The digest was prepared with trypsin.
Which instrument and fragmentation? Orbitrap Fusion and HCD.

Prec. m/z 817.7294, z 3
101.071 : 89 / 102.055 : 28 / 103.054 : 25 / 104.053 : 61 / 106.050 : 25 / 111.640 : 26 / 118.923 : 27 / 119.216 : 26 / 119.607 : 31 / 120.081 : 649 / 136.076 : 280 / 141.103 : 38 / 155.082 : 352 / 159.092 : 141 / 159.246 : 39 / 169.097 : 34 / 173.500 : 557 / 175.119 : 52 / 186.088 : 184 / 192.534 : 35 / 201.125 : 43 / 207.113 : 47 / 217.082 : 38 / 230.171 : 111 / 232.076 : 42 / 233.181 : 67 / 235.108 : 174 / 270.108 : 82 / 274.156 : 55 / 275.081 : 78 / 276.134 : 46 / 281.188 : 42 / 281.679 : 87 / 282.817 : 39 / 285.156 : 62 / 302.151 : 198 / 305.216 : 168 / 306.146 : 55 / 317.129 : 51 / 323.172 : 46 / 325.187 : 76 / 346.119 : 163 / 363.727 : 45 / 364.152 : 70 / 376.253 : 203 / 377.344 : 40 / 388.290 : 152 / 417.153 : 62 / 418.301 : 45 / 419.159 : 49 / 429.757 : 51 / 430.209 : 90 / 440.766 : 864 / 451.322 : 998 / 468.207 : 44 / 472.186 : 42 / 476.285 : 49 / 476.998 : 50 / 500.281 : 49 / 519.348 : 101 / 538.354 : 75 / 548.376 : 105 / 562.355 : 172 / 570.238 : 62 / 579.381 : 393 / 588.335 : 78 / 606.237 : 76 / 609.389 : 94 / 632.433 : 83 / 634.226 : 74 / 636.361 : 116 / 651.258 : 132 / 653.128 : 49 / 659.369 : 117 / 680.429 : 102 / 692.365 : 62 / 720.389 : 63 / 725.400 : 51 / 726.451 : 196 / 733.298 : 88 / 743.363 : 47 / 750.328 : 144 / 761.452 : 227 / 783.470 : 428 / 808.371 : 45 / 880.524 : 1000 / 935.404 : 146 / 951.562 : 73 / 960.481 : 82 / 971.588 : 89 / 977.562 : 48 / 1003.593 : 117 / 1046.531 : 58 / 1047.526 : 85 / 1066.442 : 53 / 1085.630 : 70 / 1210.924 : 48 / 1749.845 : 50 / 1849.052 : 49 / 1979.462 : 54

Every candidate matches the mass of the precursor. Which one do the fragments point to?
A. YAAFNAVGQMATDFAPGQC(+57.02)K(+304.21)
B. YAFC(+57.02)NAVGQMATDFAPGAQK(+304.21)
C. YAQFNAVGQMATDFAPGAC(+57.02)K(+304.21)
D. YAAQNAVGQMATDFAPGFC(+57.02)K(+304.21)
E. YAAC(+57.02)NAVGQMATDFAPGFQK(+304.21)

Choose E, YAAC(+57.02)NAVGQMATDFAPGFQK(+304.21). For the b and y ions, the match counts are 3 for A, 3 for B, 2 for C, 3 for D and 15 for E.

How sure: high
Matched peaks: y1 451.322, y2 579.381, y3 726.451, y3^2 363.727, y4 783.470, y5 880.524, y5^2 440.766, y6 951.562, y6^2 476.285, b2 235.108, b3 306.146, b6 651.258, b7 750.328, b9 935.404, b10 1066.442, y2-NH3 562.355, y2-NH3^2 281.679, b6-NH3 634.226, b7-NH3 733.298, a2 207.113, internal-AP-CO 141.103, internal-PG 155.082, internal-AP 169.097, internal-NA 186.088, internal-TD 217.082, internal-AC(+57.02) 232.076, internal-C(+57.02)N 275.081, internal-FQ 276.134, internal-NAV 285.156, internal-PGF 302.151, internal-GQM 317.129, internal-AC(+57.02)N 346.119, internal-TDF 364.152, internal-AAC(+57.02)N 417.153, internal-MATD 419.159, internal-PGFQ 430.209, Imm-Q 101.071, Imm-M 104.053, Imm-F 120.081, Imm-Y 136.076, cleaved tag 305.216